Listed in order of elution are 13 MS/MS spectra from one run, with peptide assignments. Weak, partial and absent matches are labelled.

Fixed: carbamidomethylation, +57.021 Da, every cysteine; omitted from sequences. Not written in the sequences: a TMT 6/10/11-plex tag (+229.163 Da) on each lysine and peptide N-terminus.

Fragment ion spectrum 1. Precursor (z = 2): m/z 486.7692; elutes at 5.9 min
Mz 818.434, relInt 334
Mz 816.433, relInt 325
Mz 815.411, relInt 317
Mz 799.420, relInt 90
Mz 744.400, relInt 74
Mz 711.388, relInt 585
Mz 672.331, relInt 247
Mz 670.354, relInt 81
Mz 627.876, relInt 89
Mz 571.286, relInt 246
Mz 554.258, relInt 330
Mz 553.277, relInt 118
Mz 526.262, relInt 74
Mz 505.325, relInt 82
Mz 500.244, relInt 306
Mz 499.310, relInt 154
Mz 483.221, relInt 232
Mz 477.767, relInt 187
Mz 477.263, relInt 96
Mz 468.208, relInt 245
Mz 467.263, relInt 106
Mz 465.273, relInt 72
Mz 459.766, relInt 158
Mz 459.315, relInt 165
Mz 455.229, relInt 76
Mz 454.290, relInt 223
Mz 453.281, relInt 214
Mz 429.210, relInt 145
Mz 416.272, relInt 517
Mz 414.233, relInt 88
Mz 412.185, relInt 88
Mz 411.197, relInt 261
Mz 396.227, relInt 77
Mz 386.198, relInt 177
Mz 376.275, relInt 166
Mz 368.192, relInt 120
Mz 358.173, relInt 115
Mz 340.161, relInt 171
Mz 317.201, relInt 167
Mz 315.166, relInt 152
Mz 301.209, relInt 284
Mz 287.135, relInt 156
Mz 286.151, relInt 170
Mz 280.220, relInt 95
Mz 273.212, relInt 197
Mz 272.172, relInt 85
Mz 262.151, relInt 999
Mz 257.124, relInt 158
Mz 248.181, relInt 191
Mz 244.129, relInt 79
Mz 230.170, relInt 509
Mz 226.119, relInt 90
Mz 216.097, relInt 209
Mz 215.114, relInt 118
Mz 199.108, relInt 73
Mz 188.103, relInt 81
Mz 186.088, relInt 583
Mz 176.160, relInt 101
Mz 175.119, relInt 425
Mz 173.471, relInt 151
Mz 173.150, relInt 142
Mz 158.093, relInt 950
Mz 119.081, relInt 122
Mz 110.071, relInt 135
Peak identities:
- y1, 175.12
- y2, 262.15
- y6, 672.33
- b1, 301.21
- b3, 499.31
- b5, 711.39
- y1-NH3, 158.09
- a1, 273.21
- parent-H2O^2+, 477.77
- tag ion, 230.17
Matches: {"APTPDSR": "less likely, 35%"}
Precursor neutral mass: 971.524 Da

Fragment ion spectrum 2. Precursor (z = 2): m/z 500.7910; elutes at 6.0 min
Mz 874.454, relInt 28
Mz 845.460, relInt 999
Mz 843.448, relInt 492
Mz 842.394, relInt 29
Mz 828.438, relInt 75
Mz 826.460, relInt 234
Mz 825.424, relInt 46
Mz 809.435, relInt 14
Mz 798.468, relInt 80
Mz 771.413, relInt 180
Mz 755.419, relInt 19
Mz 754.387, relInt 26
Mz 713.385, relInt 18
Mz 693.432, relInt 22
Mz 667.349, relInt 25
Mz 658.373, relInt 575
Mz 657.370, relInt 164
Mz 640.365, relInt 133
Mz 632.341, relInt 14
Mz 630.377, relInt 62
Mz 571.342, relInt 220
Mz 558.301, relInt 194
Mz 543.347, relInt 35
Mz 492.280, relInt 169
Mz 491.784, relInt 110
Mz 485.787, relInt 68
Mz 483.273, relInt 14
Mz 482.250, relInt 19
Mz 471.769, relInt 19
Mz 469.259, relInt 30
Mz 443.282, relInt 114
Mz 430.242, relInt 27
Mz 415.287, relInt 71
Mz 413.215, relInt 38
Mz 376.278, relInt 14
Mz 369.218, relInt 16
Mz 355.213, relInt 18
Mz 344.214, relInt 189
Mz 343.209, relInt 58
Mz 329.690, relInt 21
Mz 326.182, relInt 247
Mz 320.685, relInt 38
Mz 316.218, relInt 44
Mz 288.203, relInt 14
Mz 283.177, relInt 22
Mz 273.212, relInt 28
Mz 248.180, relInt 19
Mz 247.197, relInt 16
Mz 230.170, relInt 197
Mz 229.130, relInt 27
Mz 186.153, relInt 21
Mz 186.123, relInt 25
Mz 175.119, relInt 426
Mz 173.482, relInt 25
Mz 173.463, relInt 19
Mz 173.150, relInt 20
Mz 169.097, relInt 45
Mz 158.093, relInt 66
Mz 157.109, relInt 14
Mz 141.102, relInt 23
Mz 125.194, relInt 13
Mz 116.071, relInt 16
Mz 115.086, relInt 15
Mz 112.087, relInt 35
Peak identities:
- y1, 175.12
- y3, 343.21
- y4, 430.24
- y6, 558.30
- y7, 657.37
- b1, 344.21
- b2, 443.28
- b4, 571.34
- b5, 658.37
- b6, 755.42
- b7, 826.46
- y1-H2O, 157.11
- y1-NH3, 158.09
- y2-NH3, 229.13
- y3-NH3, 326.18
- y4-NH3, 413.22
- b3-NH3, 483.27
- b5-H2O, 640.37
- b7-NH3, 809.44
- a1, 316.22
- a2, 415.29
- a4, 543.35
- a5, 630.38
- a7, 798.47
- parent-H2O^2+, 491.78
- parent-NH3^2+, 492.28
- internal-PA-CO, 141.10
- internal-PA, 169.10
- Imm-R-NH3, 112.09
- tag ion, 230.17
Matches: {"NVGASPAR": "more likely than not, 75%"}
Precursor neutral mass: 999.567 Da

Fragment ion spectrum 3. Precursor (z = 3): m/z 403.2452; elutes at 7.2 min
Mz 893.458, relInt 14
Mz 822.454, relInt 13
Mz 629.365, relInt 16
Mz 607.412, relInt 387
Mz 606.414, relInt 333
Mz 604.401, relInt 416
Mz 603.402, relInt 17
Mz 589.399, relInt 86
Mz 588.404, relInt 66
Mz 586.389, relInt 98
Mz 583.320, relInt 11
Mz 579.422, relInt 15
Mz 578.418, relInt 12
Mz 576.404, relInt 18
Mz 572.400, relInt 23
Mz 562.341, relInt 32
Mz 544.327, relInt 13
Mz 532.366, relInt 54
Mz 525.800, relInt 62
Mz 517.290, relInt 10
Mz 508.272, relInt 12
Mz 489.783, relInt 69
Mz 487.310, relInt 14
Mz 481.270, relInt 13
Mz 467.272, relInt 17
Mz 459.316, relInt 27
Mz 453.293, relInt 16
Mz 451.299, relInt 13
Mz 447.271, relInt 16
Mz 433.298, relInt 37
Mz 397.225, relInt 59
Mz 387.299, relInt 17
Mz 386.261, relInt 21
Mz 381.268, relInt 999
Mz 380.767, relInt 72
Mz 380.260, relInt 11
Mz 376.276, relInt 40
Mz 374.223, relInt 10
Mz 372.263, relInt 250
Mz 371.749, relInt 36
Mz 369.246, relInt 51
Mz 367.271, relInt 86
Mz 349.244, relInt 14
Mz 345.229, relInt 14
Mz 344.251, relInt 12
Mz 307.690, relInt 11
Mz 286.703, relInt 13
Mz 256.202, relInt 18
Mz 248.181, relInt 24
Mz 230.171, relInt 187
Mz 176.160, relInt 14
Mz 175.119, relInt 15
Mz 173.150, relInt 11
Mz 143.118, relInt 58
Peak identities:
- y1, 376.28
- y2, 433.30
- y7, 822.45
- tag ion, 230.17
Matches: {"RGTGSSGK": "about even, 45%"}
Precursor neutral mass: 1206.714 Da

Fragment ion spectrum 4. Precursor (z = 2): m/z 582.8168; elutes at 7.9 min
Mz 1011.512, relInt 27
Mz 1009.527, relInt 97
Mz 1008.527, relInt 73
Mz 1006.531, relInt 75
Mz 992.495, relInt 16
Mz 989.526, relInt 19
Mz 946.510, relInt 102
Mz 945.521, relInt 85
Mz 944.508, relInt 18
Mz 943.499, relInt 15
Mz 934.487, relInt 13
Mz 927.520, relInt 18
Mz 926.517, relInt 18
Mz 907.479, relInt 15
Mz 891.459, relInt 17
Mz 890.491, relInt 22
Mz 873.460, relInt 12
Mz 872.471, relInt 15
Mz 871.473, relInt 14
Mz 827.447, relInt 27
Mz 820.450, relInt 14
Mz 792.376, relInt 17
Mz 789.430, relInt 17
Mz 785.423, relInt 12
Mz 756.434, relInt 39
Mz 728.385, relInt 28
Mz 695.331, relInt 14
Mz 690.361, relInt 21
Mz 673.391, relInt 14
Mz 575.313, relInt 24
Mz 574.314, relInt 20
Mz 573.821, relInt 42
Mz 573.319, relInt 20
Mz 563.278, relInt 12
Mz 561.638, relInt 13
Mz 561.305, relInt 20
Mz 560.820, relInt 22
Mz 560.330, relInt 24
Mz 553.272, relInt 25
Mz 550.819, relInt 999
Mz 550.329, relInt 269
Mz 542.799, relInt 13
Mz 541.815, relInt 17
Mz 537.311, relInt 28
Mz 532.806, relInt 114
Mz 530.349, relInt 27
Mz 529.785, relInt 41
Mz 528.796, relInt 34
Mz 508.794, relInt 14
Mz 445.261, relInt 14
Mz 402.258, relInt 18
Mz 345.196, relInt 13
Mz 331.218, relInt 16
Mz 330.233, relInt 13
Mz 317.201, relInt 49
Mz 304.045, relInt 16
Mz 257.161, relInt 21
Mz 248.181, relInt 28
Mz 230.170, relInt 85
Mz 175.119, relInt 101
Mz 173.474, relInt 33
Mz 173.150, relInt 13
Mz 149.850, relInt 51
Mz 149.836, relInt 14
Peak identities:
- y1, 175.12
- y6, 673.39
- y7, 820.45
- b1, 345.20
- b3, 563.28
- b5, 792.38
- b6, 891.46
- y2-NH3, 257.16
- y7-CH4SO, 756.43
- b6-CH4SO, 827.45
- b7-CH4SO, 926.52
- a1, 317.20
- parent-CH4SO^2+, 550.82
- parent-H2O^2+, 573.82
- parent-NH3^2+, 574.31
- tag ion, 230.17
- b7-CH4SO M+1, 927.52
Matches: {"DM(ox)AQTVVR": "more likely than not, 80%"}
Precursor neutral mass: 1163.619 Da

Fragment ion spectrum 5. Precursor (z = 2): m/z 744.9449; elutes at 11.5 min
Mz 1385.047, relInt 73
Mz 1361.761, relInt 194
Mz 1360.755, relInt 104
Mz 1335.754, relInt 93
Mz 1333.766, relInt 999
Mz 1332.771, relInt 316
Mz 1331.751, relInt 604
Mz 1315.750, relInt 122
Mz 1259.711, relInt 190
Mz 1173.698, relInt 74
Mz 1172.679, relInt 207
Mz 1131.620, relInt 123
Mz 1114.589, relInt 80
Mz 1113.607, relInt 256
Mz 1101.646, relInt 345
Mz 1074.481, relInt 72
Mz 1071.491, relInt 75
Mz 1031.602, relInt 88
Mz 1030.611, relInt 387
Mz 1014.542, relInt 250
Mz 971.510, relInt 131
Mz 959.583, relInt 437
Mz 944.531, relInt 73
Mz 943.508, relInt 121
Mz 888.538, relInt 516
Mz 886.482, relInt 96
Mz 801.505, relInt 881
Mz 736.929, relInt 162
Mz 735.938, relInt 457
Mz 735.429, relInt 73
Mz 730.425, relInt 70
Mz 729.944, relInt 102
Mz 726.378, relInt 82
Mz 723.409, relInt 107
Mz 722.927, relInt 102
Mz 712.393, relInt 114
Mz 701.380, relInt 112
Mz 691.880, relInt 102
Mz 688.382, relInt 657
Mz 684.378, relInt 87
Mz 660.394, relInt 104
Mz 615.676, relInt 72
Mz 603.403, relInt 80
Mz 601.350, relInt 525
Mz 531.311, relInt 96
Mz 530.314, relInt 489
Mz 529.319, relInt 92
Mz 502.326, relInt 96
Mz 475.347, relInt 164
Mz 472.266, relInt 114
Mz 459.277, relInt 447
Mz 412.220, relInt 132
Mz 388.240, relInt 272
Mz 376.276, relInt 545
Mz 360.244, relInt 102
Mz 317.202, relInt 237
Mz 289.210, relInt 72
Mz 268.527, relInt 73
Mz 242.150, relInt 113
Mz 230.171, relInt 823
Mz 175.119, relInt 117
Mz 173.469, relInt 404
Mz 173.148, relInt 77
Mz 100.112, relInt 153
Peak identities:
- y1, 376.28
- y7, 888.54
- y9, 1030.61
- y10, 1101.65
- y11, 1172.68
- b1, 317.20
- b2, 388.24
- b3, 459.28
- b4, 530.31
- b5, 601.35
- b11, 1113.61
- a1, 289.21
- a2, 360.24
- parent-H2O^2+, 735.94
- internal-AAV, 242.15
- tag ion, 230.17
Matches: {"SAAAAVAEAAAK": "more likely than not, 80%"}
Precursor neutral mass: 1487.875 Da

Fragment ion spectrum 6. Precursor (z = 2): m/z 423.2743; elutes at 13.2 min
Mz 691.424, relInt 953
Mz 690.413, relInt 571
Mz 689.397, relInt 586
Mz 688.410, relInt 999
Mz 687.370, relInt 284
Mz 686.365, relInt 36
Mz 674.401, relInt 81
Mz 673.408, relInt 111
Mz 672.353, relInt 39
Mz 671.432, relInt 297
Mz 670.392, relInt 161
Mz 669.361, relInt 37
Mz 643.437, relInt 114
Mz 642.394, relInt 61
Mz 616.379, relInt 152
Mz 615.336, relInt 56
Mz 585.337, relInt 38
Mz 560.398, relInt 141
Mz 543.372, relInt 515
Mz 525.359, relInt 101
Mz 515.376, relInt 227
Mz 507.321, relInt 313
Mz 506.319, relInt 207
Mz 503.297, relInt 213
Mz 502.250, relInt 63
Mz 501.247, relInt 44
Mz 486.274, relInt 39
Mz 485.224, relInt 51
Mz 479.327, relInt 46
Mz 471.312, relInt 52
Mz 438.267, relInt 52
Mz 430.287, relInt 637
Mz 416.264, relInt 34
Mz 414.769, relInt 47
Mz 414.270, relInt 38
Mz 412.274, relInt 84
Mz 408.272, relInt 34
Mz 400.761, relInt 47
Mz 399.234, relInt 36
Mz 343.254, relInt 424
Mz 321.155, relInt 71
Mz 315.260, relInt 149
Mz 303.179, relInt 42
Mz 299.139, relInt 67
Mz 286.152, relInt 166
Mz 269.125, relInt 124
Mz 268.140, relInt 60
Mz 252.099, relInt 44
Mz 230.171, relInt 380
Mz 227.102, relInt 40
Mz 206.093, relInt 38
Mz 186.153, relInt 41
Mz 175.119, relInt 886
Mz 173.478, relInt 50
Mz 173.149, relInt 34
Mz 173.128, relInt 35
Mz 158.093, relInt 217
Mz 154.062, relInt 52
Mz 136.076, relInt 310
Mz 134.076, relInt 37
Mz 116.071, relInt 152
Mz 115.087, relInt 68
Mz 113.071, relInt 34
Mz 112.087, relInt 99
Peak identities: no ion series assigned
Matches: unidentified
Precursor neutral mass: 844.534 Da

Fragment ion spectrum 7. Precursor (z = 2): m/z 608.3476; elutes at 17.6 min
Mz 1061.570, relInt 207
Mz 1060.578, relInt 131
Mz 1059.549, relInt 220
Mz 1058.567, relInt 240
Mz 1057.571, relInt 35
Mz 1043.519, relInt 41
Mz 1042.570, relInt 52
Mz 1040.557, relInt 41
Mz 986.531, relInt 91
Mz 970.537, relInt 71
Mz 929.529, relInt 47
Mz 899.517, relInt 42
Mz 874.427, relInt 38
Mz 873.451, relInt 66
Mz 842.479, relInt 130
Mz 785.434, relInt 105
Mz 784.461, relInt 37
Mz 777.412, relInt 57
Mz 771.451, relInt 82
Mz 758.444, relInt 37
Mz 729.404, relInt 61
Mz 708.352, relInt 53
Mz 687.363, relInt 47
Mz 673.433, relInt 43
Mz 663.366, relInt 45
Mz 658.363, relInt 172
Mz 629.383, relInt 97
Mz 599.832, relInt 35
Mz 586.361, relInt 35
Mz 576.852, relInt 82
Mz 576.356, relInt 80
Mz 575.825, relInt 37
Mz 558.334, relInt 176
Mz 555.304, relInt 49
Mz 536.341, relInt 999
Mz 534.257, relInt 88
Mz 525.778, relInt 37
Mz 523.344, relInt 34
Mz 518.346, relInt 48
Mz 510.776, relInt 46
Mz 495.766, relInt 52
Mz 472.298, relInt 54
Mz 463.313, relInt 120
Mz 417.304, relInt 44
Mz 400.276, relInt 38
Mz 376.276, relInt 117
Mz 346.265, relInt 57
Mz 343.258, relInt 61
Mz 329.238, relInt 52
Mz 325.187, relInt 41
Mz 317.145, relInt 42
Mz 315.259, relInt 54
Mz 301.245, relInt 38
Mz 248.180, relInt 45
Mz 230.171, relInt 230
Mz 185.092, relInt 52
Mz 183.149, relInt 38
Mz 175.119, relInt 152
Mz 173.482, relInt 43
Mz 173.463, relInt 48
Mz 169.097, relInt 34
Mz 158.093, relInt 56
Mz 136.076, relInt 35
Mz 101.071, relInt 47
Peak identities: no ion series assigned
Matches: none found
Precursor neutral mass: 1214.681 Da

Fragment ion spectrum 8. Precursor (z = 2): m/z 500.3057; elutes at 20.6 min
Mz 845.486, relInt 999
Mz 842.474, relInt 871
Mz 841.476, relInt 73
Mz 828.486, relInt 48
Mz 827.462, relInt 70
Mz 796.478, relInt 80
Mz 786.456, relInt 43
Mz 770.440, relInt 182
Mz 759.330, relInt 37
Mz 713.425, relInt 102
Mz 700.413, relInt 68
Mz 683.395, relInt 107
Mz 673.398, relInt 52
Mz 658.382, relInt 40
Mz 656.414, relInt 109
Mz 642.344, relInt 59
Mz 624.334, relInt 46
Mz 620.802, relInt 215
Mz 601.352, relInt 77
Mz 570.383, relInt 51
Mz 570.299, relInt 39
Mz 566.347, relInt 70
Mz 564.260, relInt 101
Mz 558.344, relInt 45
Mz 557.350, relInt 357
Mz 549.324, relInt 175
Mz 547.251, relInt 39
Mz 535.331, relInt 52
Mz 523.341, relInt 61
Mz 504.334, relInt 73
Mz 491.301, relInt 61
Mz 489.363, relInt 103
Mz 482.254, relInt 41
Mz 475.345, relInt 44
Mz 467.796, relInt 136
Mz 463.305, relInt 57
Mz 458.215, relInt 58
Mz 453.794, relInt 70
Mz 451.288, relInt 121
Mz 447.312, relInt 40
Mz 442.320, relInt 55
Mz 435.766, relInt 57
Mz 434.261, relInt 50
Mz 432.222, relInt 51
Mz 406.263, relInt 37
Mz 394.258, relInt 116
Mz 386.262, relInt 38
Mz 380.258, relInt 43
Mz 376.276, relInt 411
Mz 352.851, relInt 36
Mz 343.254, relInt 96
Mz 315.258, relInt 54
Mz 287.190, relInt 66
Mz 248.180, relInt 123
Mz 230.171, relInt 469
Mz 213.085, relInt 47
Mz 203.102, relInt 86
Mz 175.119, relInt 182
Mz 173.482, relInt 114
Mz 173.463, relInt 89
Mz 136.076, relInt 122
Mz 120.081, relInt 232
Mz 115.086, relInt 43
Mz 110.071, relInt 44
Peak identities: no ion series assigned
Matches: no confident match
Precursor neutral mass: 998.597 Da

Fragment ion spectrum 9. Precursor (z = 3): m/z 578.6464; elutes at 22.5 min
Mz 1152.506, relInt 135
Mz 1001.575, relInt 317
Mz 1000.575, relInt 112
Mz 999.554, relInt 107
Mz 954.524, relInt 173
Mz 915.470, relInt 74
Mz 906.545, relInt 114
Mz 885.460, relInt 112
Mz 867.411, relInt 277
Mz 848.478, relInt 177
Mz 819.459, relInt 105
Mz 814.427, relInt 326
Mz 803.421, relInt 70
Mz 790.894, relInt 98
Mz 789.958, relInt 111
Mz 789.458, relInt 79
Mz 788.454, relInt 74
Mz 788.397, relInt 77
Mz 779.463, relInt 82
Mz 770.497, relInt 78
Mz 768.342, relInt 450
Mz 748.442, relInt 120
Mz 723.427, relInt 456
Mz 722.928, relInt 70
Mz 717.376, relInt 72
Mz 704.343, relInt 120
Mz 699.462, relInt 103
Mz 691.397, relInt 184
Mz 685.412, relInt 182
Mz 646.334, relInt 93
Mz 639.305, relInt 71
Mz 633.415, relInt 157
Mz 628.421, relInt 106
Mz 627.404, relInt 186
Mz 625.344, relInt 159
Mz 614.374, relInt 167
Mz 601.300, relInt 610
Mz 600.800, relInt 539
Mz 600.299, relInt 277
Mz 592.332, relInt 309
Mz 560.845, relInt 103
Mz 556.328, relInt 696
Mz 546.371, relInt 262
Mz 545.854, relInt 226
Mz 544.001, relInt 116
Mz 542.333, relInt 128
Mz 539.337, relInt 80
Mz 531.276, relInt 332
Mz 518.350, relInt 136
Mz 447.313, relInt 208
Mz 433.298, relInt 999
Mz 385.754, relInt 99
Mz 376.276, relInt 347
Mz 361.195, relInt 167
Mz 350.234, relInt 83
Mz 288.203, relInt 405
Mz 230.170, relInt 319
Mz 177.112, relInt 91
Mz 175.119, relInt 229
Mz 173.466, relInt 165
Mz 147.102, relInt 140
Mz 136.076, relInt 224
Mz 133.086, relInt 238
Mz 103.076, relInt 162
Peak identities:
- y1, 175.12
- y2, 361.20
- y5, 646.33
- y6, 717.38
- y7, 814.43
- y8, 915.47
- b3, 592.33
- b4, 691.40
- b5, 819.46
- b7-H2O, 999.55
- Imm-Y, 136.08
- tag ion, 230.17
Matches: {"YAQVQTPAAVDWR": "highly likely, 90%"}
Chemical formula: C76[13C]4H121N20[15N]O22
Precursor mass error: +4.3 ppm
Precursor neutral mass: 1732.917 Da
Order not shown by the fragments: Y1-Q3, A9-D11

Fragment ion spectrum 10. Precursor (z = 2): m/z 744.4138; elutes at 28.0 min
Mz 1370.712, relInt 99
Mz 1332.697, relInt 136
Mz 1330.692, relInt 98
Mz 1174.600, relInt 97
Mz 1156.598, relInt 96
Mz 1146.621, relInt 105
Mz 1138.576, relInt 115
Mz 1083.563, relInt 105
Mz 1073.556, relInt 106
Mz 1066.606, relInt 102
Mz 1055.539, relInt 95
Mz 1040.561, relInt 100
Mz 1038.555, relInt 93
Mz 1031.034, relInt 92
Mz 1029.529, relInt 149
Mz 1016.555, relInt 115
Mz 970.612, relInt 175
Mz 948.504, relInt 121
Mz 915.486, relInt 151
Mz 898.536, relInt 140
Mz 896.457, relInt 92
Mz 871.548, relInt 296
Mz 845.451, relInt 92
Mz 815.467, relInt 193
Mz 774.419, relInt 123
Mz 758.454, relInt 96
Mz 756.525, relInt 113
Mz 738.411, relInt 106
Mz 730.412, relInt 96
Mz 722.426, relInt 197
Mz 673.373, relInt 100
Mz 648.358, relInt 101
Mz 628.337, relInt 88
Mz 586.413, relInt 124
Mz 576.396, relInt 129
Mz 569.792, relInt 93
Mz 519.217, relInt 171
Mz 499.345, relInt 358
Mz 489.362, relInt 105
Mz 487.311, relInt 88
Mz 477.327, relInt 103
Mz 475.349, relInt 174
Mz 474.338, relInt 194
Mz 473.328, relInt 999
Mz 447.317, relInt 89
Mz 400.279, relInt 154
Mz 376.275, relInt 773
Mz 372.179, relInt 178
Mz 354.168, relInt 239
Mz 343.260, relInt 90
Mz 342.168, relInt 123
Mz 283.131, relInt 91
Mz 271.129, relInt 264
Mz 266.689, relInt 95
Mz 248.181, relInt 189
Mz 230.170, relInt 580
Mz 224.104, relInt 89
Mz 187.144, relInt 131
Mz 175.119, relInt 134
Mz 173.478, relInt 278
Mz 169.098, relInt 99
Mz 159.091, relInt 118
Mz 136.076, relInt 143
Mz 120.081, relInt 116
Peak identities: no ion series assigned
Matches: no confident match
Precursor neutral mass: 1486.813 Da

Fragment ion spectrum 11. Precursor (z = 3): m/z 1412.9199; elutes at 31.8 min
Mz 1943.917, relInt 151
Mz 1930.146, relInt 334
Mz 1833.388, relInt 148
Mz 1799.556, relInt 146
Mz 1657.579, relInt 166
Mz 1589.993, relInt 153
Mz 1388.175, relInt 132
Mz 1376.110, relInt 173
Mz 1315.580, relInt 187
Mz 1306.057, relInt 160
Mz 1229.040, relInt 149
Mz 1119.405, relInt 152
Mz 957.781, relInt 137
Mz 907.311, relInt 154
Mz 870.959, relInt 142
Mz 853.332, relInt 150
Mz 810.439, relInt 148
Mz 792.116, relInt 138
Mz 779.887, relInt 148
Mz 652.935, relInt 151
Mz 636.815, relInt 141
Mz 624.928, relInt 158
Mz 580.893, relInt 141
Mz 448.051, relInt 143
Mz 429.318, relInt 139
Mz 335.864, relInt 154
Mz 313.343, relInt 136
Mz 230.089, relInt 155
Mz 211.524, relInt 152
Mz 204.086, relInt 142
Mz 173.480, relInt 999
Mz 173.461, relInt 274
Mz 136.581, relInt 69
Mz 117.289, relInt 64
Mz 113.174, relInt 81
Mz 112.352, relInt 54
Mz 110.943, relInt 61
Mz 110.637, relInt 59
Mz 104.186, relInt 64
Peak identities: no ion series assigned
Matches: none found
Precursor neutral mass: 4235.738 Da

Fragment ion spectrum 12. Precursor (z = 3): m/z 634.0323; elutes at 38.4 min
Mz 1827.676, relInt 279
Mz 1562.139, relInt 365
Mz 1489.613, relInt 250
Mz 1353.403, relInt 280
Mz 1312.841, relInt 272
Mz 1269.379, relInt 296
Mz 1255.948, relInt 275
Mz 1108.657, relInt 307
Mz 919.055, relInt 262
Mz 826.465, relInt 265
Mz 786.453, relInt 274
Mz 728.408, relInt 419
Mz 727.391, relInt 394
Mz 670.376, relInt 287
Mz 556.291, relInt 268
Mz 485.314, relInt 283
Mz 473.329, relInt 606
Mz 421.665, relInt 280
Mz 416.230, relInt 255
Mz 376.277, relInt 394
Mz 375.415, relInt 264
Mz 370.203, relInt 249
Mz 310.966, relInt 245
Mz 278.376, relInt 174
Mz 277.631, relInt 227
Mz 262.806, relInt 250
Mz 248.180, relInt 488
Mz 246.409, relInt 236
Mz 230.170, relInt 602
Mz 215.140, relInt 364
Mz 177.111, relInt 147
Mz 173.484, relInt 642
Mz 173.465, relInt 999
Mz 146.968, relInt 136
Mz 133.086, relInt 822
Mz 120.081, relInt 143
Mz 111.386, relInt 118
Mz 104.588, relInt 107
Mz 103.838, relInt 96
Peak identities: no ion series assigned
Matches: not identified
Precursor neutral mass: 1899.075 Da

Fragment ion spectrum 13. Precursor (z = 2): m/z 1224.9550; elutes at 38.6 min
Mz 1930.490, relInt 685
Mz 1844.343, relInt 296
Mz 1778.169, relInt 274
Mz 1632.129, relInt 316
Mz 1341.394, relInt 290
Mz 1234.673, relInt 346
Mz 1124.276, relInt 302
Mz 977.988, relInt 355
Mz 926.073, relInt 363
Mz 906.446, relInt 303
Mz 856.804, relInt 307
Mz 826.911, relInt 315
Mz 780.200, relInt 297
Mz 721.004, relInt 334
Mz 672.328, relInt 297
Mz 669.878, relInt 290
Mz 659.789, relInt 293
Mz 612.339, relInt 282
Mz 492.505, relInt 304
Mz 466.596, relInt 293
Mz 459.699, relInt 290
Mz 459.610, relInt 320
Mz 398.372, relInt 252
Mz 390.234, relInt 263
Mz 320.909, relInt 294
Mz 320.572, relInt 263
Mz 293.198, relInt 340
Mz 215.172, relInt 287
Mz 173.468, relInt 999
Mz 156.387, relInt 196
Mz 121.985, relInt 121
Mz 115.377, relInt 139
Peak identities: no ion series assigned
Matches: no confident match
Precursor neutral mass: 2447.895 Da

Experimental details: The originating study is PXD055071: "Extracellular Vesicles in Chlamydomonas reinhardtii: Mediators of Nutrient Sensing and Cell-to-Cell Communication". Species sampled: Chlamydomonas reinhardtii. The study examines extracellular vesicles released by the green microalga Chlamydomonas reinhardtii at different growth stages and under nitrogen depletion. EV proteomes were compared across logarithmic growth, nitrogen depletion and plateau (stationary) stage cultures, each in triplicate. Sample conditions: material: extracellular vesicles from culture medium. The protein sample was treated with trypsin for digestion. Measured on Orbitrap Fusion (HCD).